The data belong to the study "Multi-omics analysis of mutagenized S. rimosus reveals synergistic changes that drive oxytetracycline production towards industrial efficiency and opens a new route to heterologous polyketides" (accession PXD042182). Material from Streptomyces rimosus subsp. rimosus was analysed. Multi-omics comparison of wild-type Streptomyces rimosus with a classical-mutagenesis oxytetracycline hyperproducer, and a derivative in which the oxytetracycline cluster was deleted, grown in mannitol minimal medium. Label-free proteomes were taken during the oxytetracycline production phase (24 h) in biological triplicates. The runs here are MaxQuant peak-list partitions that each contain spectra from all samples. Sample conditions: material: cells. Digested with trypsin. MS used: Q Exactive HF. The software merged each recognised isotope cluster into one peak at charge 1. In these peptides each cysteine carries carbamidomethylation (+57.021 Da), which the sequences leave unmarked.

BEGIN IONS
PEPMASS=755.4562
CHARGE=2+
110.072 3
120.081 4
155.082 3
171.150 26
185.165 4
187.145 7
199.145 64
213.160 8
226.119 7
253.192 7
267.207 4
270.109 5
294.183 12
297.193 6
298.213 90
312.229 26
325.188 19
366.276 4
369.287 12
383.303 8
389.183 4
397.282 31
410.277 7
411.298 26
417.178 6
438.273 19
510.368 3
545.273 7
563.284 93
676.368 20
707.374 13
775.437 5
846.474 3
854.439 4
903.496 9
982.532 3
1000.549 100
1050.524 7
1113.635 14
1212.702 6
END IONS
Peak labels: y(2) = 294.183; y(5) = 563.284; y(6) = 676.368; y(7) = 775.437; y(8) = 846.474; y(9) = 903.496; y(10) = 1000.549; y(11) = 1113.635; y(12) = 1212.702; b(2) = 199.145; b(3) = 298.213; b(4) = 397.282; b(5) = 510.368; y(5)-18 = 545.273; y(10)-18 = 982.532; a(2) = 171.150; a(4) = 369.287; PG internal = 155.082; VL-28 internal = 185.165; VL internal = 213.160; PGA internal = 226.119; PGD internal = 270.109; VVL internal = 312.229; PGAV internal = 325.188; VVVL internal = 411.298; PGDF internal = 417.178; PGAVL internal = 438.273; imm(F) = 120.081
Candidate sequences:
#1 VVVVLPGAVLPGDFK [99%]
Modifications: none
Chemical formula: C73H120N16O18
Monoisotopic mass: 1508.8967 Da
Error: +0.8 ppm
Explained intensity: 89%
Cleavages seen: 10 of 14
From protein: Phenylalanine--tRNA ligase beta subunit (pheT, A0ABY3ZAC5)
Residues: 98-112
Species: Streptomyces rimosus
Neutral mass: 1508.898 Da